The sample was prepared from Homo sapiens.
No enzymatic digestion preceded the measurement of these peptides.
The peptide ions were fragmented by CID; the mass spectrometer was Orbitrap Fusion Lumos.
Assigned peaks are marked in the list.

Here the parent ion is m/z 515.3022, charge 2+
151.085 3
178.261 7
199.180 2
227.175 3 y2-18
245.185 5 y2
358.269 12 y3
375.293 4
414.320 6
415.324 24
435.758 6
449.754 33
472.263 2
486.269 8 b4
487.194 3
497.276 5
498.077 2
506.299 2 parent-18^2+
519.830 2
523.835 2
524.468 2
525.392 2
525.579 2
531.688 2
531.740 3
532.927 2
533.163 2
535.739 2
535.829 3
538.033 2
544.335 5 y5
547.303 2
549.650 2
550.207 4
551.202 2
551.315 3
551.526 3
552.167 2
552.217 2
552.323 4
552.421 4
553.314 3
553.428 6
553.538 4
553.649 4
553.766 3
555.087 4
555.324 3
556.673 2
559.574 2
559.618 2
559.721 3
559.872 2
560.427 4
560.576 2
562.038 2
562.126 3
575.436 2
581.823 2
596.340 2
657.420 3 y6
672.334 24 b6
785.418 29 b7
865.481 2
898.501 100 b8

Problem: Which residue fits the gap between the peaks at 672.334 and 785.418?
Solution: Gap: 113.084 | Match: leucine or isoleucine (L/I) | Residue mass: 113.084

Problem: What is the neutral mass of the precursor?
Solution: Computed: 1028.590 Da. Method: (m/z − 1.00728) × 2.

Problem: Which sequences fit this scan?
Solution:
1) FPQIGELIL | 95%

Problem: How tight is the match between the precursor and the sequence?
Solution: Error -0.8 ppm vs. calculated m/z 515.3026.

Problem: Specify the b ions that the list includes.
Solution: b4, b6, b7 and b8.

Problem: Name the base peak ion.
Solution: Identity of m/z 898.501: b8 - the first 8 residues (FPQIGELI), charge 1+.